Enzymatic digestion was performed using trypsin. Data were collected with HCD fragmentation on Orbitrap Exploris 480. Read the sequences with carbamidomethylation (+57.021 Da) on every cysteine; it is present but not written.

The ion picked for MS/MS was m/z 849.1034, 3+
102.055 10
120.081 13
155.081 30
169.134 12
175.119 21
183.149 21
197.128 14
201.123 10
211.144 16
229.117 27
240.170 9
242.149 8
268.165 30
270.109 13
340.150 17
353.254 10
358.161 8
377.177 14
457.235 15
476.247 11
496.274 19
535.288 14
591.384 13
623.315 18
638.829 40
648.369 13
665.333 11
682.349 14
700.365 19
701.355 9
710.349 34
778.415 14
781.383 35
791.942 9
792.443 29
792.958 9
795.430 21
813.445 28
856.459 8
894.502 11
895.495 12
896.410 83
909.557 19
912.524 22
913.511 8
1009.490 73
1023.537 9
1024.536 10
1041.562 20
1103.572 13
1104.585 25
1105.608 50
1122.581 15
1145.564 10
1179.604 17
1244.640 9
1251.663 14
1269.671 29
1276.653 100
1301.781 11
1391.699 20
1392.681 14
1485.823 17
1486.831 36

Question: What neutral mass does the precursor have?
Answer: The expression (m/z − 1.00728) × 3 evaluates to 2544.288 Da.

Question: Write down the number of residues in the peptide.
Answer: Its length is 24 residues.

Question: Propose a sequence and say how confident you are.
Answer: QLATGQTIVELDPGLIDASFVSDR [90%]

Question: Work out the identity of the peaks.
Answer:
m/z 175.119: y1
m/z 377.177: y3
m/z 476.247: y4
m/z 623.315: y5
m/z 710.349: y6
m/z 781.383: y7
m/z 896.410: y8
m/z 1009.490: y9
m/z 1122.581: y10
m/z 1179.604: y11
m/z 1276.653: y12
m/z 638.829: y12 2+
m/z 1391.699: y13
m/z 242.149: b2
m/z 700.365: b7
m/z 813.445: b8
m/z 912.524: b9
m/z 1041.562: b10
m/z 1269.671: b12
m/z 682.349: b7-H2O
m/z 795.430: b8-H2O
m/z 894.502: b9-H2O
m/z 895.495: b9-NH3
m/z 1023.537: b10-H2O
m/z 1024.536: b10-NH3
m/z 1251.663: b12-H2O
m/z 155.081: int(PG)
m/z 201.123: int(VE-CO)
m/z 229.117: int(VE)
m/z 268.165: int(PGL)
m/z 270.109: int(DPG)
m/z 340.150: int(ELD-H2O)
m/z 358.161: int(ELD)
m/z 496.274: int(PGLID)
m/z 102.055: imm. E
m/z 120.081: imm. F

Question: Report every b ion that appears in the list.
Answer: b2, b7, b8, b9, b10 and b12.

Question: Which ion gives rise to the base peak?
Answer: m/z 1276.653 is due to y12, that is, the last 12 residues (PGLIDASFVSDR), charge 1+.